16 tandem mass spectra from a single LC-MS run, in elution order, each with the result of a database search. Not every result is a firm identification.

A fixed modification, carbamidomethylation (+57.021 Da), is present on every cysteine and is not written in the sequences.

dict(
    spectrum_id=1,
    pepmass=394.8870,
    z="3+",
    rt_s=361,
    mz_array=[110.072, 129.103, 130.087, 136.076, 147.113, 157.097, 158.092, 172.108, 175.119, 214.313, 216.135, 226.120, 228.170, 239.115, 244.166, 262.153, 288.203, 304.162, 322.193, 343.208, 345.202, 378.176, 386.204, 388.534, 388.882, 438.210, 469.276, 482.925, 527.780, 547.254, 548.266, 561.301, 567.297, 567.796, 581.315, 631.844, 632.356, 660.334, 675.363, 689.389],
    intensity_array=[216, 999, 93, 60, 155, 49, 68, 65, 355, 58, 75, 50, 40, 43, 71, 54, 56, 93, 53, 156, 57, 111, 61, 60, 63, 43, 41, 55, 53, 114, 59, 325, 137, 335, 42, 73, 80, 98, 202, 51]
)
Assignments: [(110.072, "H immonium"), (129.103, "y1-H2O"), (130.087, "y1-NH3"), (147.113, "y1"), (388.882, "precursor-H2O+++"), (438.210, "b4"), (632.356, "y5")]
Peptide call: HGDKIEEVKK
Reliability: 90%
Mods: none

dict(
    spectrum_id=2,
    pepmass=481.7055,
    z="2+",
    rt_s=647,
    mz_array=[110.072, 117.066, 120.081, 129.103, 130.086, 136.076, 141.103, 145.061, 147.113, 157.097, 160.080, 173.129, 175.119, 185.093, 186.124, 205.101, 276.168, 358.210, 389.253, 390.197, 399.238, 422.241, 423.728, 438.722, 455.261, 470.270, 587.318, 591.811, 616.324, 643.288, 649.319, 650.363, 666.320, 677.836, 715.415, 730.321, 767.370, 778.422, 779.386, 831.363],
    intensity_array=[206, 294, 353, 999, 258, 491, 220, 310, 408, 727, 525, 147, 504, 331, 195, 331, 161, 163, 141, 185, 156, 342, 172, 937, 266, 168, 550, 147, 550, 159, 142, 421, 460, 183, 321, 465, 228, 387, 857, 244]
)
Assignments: [(120.081, "F immonium"), (175.119, "y1"), (205.101, "a2"), (643.288, "y5"), (666.320, "y6-CH4SO"), (730.321, "y6"), (767.370, "y7-CH4SO"), (831.363, "y7")]
Peptide call: MTSSSM[Oxidation]FR
Reliability: 90%
Mods: oxidation on M6

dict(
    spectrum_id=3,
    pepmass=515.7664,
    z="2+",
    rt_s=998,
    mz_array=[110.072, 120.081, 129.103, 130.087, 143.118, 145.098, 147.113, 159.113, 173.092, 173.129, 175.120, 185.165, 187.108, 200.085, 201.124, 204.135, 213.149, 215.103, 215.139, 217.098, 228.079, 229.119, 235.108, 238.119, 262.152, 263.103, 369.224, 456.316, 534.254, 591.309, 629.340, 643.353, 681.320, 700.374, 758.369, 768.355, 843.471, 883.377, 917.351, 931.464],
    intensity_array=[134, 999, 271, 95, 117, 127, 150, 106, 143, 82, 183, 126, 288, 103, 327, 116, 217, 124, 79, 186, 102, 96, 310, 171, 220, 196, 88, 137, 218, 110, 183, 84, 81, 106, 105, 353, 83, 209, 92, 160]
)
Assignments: [(129.103, "y1-H2O"), (130.087, "y1-NH3"), (147.113, "y1"), (187.108, "a2"), (215.103, "b2"), (456.316, "y4"), (931.464, "y8")]
Peptide call: VDEACPLVK
Reliability: 90%
Mods: only the fixed ones
Probable co-eluting peptide: FDSFSNEGK (2+), giving y2 204.135, b2 263.103, y5 534.254, y6 681.320, y7 768.355, y8 883.377

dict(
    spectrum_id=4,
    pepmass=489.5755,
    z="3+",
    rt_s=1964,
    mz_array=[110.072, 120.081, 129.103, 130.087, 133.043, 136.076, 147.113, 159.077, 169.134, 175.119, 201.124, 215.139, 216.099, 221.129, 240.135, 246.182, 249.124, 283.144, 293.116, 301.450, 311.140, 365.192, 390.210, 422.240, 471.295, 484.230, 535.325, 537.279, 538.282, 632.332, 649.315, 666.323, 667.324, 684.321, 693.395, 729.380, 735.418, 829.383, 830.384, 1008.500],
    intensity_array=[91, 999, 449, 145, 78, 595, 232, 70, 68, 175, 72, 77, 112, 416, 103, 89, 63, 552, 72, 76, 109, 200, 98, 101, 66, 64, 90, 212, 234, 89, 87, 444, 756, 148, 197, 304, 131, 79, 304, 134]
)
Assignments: [(120.081, "F immonium"), (129.103, "y1-H2O"), (130.087, "y1-NH3"), (147.113, "y1"), (216.099, "a2"), (422.240, "y3"), (684.321, "y5"), (1008.500, "y8")]
Peptide call: NESKPVQMMFQK
Reliability: 90%
Mods: none
Probable co-eluting peptide: FYEFSQR (2+), giving y1 175.119, b2 311.140, y3 390.210, y4 537.279, y5 666.323, y6 829.383

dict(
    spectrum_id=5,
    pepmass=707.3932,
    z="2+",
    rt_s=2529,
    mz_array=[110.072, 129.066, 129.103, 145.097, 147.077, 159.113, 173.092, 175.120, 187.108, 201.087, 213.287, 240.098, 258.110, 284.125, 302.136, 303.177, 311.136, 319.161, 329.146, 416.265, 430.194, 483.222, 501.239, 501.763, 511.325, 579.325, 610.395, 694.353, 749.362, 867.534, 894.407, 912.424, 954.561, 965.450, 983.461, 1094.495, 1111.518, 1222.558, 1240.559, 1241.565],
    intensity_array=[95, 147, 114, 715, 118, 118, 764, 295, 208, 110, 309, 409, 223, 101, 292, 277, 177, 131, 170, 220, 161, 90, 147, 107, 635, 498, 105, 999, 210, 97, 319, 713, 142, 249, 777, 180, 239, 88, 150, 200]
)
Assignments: [(129.103, "y1-H2O"), (159.113, "a2"), (187.108, "b2"), (511.325, "y5"), (610.395, "y6"), (867.534, "y9"), (954.561, "y10")]
Peptide call: SVLCSGTVVPPAVK
Reliability: 90%
Mods: only the fixed ones

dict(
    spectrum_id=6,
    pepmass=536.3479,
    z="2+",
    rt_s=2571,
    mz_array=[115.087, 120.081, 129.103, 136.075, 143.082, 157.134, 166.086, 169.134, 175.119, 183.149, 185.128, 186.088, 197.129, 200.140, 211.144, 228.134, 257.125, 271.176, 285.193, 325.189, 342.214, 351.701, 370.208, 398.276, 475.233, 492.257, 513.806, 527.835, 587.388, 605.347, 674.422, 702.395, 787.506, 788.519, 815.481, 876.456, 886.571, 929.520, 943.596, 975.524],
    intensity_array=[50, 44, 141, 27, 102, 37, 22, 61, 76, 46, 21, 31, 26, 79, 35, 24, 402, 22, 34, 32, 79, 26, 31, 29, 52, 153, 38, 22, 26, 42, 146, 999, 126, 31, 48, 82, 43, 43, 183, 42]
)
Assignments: [(175.119, "y1"), (271.176, "y2-NH3"), (285.193, "b3"), (398.276, "b4"), (527.835, "precursor-NH3++"), (587.388, "y5"), (674.422, "y6"), (787.506, "y7"), (886.571, "y8"), (943.596, "y9")]
Peptide call: KGVISSLVLR
Reliability: 99%
Mods: none
Probable co-eluting peptide: AANLPLPGYR (2+), giving b2 143.082, b3 257.125, b4 370.208, y4 492.257, y6 702.395, y7 815.481, y8 929.520

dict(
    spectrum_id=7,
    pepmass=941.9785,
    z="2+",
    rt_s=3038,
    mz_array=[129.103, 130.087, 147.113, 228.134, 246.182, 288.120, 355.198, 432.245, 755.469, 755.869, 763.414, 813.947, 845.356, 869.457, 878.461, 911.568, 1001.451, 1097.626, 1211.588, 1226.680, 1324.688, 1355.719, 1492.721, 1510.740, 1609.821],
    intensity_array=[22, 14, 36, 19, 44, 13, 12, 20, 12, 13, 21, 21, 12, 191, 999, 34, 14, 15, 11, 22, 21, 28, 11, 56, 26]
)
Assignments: [(129.103, "y1-H2O"), (130.087, "y1-NH3"), (147.113, "y1"), (228.134, "b2")]
Peptide call: INIGNSYENRPMYALK
Reliability: 60%

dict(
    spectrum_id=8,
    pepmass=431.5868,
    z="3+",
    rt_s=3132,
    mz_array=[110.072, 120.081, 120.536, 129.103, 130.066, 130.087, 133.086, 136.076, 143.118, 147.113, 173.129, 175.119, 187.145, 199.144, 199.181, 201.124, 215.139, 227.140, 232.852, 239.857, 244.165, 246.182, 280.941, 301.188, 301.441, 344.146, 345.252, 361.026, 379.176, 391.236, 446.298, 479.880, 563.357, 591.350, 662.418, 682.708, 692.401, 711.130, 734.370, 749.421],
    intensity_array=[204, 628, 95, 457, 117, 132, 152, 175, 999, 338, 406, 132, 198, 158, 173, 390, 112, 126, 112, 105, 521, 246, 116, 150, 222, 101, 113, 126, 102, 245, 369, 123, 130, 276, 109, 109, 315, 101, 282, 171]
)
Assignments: [(129.103, "y1-H2O"), (130.087, "y1-NH3"), (136.076, "Y immonium"), (147.113, "y1"), (173.129, "y3++"), (215.139, "y4-NH3++"), (246.182, "y2"), (344.146, "int. LDD"), (345.252, "y3"), (391.236, "b3"), (446.298, "y4"), (734.370, "b6")]
Peptide call: KYVLDDLTVVK
Reliability: 99%
Mods: none

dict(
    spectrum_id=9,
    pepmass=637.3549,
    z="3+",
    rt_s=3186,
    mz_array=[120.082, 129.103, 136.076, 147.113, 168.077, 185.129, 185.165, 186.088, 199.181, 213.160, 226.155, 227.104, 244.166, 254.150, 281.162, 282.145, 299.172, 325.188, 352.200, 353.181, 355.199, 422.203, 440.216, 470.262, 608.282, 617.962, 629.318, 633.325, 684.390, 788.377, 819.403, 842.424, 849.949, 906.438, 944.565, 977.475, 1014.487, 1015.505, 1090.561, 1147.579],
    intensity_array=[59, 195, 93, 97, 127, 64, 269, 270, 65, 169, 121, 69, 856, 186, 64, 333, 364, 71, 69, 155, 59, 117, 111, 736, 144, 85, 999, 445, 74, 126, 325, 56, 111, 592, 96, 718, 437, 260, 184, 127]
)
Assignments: [(129.103, "y1-H2O"), (147.113, "y1"), (185.165, "a2"), (213.160, "b2")]
Peptide call: IVALEEKLPEGSLSPEAK
Reliability: 60%
Probable co-eluting peptide: QGIASWYPEPK (2+), giving b2 186.088, y2 244.166, b3 299.172, y4 470.262, y5 633.325, y6 819.403, y7 906.438, y8 977.475, y9 1090.561, y10 1147.579

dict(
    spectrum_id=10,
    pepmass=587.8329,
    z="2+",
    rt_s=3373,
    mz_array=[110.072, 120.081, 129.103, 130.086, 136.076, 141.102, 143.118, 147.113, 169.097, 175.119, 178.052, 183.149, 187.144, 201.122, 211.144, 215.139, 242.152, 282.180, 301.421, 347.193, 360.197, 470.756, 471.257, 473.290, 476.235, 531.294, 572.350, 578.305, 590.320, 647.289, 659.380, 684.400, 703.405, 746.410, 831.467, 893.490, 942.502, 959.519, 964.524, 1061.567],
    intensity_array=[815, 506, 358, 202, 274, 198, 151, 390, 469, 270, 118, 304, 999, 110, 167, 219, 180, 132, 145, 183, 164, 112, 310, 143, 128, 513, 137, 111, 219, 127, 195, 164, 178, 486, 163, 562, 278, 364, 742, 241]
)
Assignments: [(120.081, "F immonium"), (175.119, "y1"), (183.149, "a2"), (211.144, "b2"), (282.180, "b3"), (360.197, "y3"), (473.290, "y4"), (531.294, "y10++"), (572.350, "y5"), (659.380, "y6"), (746.410, "y7"), (893.490, "y8"), (964.524, "y9"), (1061.567, "y10")]
Peptide call: IPAFSSVIGQR
Reliability: 99%
Mods: none

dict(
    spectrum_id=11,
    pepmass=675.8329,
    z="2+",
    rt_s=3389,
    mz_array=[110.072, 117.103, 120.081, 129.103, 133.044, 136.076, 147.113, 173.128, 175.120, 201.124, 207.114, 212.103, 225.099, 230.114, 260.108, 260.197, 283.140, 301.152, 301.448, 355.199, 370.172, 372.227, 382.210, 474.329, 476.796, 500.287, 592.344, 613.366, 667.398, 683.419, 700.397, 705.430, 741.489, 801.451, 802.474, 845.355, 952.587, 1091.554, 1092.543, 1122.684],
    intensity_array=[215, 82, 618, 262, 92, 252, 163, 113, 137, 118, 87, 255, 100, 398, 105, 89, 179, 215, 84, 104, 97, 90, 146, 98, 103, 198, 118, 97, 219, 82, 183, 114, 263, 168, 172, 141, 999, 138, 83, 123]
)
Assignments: [(129.103, "y1-H2O"), (133.044, "C(cam) immonium"), (147.113, "y1"), (260.108, "b2"), (260.197, "y2"), (802.474, "y7"), (1091.554, "y9")]
Peptide call: VCCEGMLIQLK
Reliability: 90%
Mods: only the fixed ones
Probable co-eluting peptide: QTAVPNPAVLITK (2+), giving b2 230.114, b3 301.152, y4 474.329, y7 741.489, y9 952.587, y11 1122.684

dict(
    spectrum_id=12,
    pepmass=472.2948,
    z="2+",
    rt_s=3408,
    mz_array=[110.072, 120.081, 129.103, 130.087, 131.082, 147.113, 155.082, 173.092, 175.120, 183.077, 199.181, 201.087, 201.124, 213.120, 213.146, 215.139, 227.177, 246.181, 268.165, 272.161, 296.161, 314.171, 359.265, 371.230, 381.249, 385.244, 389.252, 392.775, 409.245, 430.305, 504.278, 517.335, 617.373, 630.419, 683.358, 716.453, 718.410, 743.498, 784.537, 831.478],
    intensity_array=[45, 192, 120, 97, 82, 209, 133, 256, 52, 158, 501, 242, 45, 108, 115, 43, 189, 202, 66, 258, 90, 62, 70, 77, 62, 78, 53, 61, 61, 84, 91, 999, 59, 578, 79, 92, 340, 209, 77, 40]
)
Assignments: [(129.103, "y1-H2O"), (130.087, "y1-NH3"), (147.113, "y1"), (173.092, "a2"), (183.077, "b2-H2O"), (199.181, "int. LI-CO"), (201.087, "b2"), (201.124, "int. IS"), (227.177, "int. LI"), (246.181, "y2"), (272.161, "int. ISA"), (296.161, "b3-H2O"), (314.171, "b3"), (359.265, "y3"), (371.230, "int. SALV"), (385.244, "int. ALIS"), (409.245, "b4-H2O"), (430.305, "y4"), (517.335, "y5"), (630.419, "y6"), (743.498, "y7")]
Peptide call: EALISALVK
Reliability: 99%
Mods: none

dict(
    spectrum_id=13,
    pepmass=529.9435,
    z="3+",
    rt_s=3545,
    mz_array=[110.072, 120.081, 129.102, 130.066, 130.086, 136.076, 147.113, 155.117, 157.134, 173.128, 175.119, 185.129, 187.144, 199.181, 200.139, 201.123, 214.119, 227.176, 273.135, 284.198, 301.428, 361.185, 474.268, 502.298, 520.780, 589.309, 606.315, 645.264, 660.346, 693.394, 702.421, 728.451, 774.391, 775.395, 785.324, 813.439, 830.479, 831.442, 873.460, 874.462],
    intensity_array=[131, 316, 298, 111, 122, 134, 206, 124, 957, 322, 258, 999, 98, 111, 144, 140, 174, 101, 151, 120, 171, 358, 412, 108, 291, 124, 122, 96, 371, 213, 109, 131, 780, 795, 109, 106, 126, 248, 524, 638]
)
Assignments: [(129.102, "y1-H2O"), (130.086, "y1-NH3"), (147.113, "y1"), (502.298, "y4"), (645.264, "b7"), (702.421, "y6"), (813.439, "y7-NH3"), (830.479, "y7")]
Peptide call: CGGVDGVLQTVNLQK
Reliability: 90%
Mods: only the fixed ones
Probable co-eluting peptide: ALVNWIGER (2+), giving y1 175.119, b2 185.129, b3 284.198, y3 361.185, y4 474.268, y5 660.346, y6 774.391, y7 873.460

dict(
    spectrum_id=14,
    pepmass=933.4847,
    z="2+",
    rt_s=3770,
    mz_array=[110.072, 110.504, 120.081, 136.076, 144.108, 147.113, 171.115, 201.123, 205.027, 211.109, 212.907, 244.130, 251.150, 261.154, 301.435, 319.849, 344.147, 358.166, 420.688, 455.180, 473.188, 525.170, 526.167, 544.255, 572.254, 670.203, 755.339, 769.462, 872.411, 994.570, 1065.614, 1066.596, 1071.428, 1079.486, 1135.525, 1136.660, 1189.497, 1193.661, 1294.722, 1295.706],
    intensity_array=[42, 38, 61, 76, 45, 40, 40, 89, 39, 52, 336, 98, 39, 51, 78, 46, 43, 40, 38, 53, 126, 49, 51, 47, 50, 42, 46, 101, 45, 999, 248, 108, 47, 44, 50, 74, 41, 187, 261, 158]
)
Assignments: [(201.123, "a2"), (211.109, "b2-H2O"), (344.147, "int. VED"), (358.166, "b3"), (455.180, "b4-H2O"), (473.188, "b4"), (572.254, "b5"), (769.462, "y7"), (872.411, "b9"), (994.570, "y10"), (1065.614, "y11"), (1079.486, "b12-H2O"), (1136.660, "y12"), (1193.661, "y13"), (1294.722, "y14")]
Peptide call: EVEDVTGAAPGAPALEALR
Reliability: 90%
Mods: none

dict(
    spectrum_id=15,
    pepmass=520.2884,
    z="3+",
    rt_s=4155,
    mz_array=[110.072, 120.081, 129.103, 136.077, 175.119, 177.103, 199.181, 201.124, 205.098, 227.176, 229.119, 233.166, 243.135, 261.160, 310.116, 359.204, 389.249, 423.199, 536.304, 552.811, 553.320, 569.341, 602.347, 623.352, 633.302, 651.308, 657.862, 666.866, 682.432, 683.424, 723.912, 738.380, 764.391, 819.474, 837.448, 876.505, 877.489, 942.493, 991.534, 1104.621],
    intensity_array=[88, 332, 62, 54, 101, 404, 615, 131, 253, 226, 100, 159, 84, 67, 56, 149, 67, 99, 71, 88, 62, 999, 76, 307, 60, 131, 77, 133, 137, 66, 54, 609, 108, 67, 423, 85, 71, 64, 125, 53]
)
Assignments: [(110.072, "H immonium"), (120.081, "F immonium"), (129.103, "y1-H2O"), (177.103, "y3-H2O++"), (233.166, "a2"), (261.160, "b2"), (837.448, "y7-H2O"), (942.493, "y8")]
Peptide call: IFLTAASEELISHK
Reliability: 60%
Probable co-eluting peptide: LLEVIDGHIPLPSR (3+), giving y1 175.119, b2 227.176, y3 359.204, y5 569.341, y8 876.505, y9 991.534, y10 1104.621

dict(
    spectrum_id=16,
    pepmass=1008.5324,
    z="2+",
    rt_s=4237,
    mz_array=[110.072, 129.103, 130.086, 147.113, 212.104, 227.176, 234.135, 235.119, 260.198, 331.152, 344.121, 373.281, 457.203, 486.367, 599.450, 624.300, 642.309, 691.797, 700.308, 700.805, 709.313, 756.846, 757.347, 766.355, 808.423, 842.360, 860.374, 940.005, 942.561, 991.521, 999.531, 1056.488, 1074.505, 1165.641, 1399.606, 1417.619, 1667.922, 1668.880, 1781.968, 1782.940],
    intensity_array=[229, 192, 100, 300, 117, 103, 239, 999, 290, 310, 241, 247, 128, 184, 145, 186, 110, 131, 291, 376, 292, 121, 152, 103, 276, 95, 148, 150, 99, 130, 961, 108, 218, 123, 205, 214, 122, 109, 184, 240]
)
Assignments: [(110.072, "H immonium"), (129.103, "y1-H2O"), (130.086, "y1-NH3"), (147.113, "y1"), (212.104, "int. PN"), (227.176, "int. IL"), (235.119, "b2"), (260.198, "y2"), (331.152, "b3-H2O"), (344.121, "int. NND"), (373.281, "y3"), (457.203, "int. INND"), (486.367, "y4"), (599.450, "y5"), (700.308, "b12-H2O++"), (700.805, "b12-NH3++"), (709.313, "b12++"), (756.846, "b13-H2O++"), (757.347, "b13-NH3++"), (842.360, "b7-H2O"), (860.374, "b7"), (940.005, "y16++"), (942.561, "y8"), (999.531, "precursor-H2O++"), (1056.488, "b9-H2O"), (1074.505, "b9"), (1399.606, "b12-H2O"), (1417.619, "b12"), (1667.922, "y14"), (1781.968, "y15")]
Peptide call: HPNYNSFTINNDILLIK
Reliability: 99%
Mods: none

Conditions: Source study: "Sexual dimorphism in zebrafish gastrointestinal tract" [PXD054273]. Organism of origin: Danio rerio. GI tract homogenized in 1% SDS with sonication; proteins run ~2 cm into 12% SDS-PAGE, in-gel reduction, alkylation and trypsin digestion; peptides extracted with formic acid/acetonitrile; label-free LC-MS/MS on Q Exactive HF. Recorded for this sample: material: gastrointestinal tract. Digested with trypsin. Fragment spectra were generated by HCD and measured on Q Exactive HF.